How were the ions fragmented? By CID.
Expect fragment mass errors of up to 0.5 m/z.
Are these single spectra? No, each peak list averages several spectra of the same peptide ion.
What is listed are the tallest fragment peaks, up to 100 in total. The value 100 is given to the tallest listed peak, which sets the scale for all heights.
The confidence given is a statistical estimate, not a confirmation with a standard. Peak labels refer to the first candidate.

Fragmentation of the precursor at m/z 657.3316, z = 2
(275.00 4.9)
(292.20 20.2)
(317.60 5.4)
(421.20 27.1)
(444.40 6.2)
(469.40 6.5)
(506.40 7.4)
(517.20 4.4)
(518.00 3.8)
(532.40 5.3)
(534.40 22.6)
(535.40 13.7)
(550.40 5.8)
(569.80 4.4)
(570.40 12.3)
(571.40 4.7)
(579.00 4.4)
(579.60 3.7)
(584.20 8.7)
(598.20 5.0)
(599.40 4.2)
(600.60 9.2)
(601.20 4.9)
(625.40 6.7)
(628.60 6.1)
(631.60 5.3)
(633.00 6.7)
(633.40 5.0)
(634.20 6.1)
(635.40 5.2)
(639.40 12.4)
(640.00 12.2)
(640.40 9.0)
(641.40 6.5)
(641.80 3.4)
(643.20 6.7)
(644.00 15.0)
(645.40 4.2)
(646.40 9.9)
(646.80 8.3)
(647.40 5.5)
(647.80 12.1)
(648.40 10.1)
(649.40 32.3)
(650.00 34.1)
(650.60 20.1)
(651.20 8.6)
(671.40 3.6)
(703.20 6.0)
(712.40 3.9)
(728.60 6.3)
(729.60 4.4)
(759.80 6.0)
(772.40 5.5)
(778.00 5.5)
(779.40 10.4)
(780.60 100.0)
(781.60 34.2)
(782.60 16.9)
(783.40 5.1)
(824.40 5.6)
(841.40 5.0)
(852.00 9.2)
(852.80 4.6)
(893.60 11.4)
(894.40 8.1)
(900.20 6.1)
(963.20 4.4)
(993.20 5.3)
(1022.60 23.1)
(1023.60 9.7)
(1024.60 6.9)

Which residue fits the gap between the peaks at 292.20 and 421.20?
The match is glutamate (E): gap 129.00, residue mass 129.04.

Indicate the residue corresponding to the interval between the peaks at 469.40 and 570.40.
That is a gap of 101.00, so it matches threonine (T) (residue mass 101.05).

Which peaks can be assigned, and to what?
292.20 b_2, 421.20 b_3, 469.40 y_3, 506.40 a_4, 534.40 b_4, 570.40 y_4, 571.40 y_4 iso1, 648.40 prec-H2O++, 780.60 y_6, 781.60 y_6 iso1, 893.60 y_7, 894.40 y_7 iso1, 1022.60 y_8, 1023.60 y_8 iso1

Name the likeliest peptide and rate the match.
YQEIPLTFM[Oxidation]R
Match probability: 0.99
Other possibilities: none close